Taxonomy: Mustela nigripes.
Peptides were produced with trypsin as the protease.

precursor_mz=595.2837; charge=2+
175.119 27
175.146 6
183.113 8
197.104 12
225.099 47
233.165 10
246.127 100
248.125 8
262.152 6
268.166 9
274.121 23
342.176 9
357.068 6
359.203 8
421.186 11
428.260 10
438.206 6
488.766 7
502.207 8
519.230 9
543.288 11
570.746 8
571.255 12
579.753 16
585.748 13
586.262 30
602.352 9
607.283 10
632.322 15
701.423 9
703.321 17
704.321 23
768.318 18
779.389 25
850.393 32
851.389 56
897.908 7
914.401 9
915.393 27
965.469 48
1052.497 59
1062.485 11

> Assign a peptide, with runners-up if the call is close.
HSWFLC(+57.02)PSR
Est. probability: 0.99

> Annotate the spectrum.
175.119 y1
262.152 y2
359.203 y3
632.322 y5
779.389 y6
965.469 y7
1052.497 y8
225.099 b2
342.176 y3-NH3
502.207 y4-NH3
197.104 a2
421.186 int. SWF

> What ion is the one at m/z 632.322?
Ion y5 is the peak at m/z 632.322: the last 5 residues (LCPSR), charge 1+.

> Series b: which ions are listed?
b2.